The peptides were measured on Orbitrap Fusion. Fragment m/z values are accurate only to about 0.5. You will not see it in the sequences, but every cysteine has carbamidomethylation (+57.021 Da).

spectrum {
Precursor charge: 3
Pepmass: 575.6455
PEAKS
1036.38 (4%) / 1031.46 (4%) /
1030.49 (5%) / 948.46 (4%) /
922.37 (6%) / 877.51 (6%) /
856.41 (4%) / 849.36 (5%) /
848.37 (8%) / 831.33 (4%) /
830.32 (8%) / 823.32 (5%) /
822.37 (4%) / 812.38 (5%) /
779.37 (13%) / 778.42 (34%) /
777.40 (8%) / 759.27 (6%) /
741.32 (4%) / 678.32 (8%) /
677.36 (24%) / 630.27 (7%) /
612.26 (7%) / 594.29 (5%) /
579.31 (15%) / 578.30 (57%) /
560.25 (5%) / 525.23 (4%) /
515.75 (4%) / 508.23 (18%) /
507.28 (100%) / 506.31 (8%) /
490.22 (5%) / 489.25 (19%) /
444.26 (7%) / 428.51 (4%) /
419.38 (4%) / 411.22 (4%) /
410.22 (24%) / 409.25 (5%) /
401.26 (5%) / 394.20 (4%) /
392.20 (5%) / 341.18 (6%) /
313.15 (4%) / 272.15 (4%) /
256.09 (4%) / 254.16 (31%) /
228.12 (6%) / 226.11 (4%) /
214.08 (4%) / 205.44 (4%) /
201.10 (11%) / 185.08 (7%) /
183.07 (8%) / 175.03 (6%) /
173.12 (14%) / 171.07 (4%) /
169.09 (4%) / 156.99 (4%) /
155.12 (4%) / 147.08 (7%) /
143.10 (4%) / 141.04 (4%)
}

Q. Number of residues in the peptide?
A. 18 amino acid residues.

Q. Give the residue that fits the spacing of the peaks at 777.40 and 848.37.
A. Subtraction gives 70.97, which matches the residue mass of alanine (A) (71.04).

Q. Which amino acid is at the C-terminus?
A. Arginine, written R.

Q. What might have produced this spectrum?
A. SSGPTSLFAVTVAPPGAR(+10), 99%

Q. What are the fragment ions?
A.
a2 147.08
b2 175.03
y1 185.08
b3-H2O 214.08
y5++ 254.16
y2 256.09
y3 313.15
y4-H2O 392.20
y4 410.22
y4 isotope 411.22
y5-H2O or a6 489.25
y5 507.28
y5 isotope 508.23
y6-H2O 560.25
y6 578.30
y6 isotope 579.31
b7-H2O 612.26
b7 630.27
y7 677.36
y7 isotope 678.32
b8 777.40
y8 778.42
y8 isotope 779.37
b9-H2O 830.32
b9-H2O isotope 831.33
b9 848.37
b9 isotope 849.36
y9 877.51
y10 948.46
b11-H2O 1030.49
b11-H2O isotope 1031.46

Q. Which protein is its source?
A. Heterogeneous nuclear ribonucleoprotein U (HNRNPU, Q00839), residues 187 to 204.

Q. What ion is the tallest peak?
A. At m/z 507.28: y5, corresponding to the last 5 residues (PPGAR), charge 1+.